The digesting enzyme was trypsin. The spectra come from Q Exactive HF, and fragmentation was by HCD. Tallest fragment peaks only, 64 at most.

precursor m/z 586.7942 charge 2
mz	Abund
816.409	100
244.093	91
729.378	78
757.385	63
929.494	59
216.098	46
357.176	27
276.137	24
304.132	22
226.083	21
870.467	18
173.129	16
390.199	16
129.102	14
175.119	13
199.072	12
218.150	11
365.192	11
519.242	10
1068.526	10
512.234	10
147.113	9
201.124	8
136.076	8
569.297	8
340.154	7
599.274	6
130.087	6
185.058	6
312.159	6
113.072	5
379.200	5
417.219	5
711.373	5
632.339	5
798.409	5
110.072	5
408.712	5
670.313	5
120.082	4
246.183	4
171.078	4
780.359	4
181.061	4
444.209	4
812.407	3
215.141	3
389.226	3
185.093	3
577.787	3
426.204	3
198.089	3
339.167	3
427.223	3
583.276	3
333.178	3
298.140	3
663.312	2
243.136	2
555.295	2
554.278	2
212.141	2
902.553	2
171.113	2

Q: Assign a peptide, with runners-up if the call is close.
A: NEISPLEGDAK
Assignment confidence: high
Other contenders: none

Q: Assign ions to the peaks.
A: 129.102 (y1-H2O), 130.087 (y1-NH3), 147.113 (y1), 185.093 (internal SP), 201.124 (y2-NH3), 215.141 (internal EI-CO), 216.098 (a2), 218.150 (y2), 226.083 (b2-H2O), 243.136 (internal EI), 244.093 (b2), 333.178 (y3), 339.167 (b3-H2O), 340.154 (b3-NH3), 357.176 (b3), 365.192 (y7^2), 390.199 (y4), 408.712 (y8^2), 444.209 (b4), 512.234 (internal PLEGD), 519.242 (y5), 577.787 (prec-H2O^2), 583.276 (internal PLEGDA), 711.373 (y7-H2O), 729.378 (y7), 816.409 (y8), 929.494 (y9)

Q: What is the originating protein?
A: Alpha-2-macroglobulin receptor-associated protein (F2P81_010895, A0A6A4T489), residues 405 to 415; it is shared, with other genes numbering 1.

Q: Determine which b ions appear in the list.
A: b2, b3 and b4.